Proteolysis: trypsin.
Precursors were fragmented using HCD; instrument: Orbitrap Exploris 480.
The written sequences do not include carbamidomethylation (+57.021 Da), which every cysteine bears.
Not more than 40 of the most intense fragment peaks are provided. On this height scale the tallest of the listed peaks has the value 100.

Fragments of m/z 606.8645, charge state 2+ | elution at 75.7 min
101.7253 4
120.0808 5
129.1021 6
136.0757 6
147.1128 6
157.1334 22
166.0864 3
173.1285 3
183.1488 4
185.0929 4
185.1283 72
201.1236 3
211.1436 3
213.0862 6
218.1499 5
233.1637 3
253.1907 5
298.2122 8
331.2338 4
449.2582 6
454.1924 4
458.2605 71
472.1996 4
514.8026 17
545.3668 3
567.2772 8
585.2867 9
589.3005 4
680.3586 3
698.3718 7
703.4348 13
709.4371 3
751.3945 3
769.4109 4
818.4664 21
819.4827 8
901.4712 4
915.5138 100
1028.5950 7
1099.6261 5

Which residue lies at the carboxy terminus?
Lysine (K)

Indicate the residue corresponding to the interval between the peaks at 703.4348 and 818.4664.
Delta = 115.0316; match: aspartate (D) (residue mass 115.0269).

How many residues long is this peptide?
A total of 12 residues.

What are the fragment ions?
915.5138 is y9, 185.1283 is b2, 458.2605 is y9++, 157.1334 is a2, 818.4664 is y8, 514.8026 is y10++, 703.4348 is y7, 585.2867 is int PDSATI, 298.2122 is b3, 1028.5950 is y10, 213.0862 is int PD, 449.2582 is y9-H2O++, 129.1021 is y1-H2O, 147.1128 is y1, 218.1499 is y2, 1099.6261 is y11, 331.2338 is y3, 183.1488 is int LP-CO, 769.4109 is b8, 185.0929 is int PD-CO, 545.3668 is y5, 201.1236 is y2-NH3, 751.3945 is b8-H2O, 211.1436 is int LP

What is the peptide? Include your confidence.
LALPDSATIIAK
How sure: 0.99

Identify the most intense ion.
The ion y9 accounts for m/z 915.5138: the last 9 residues (PDSATIIAK), charge 1+.

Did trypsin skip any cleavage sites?
It has none.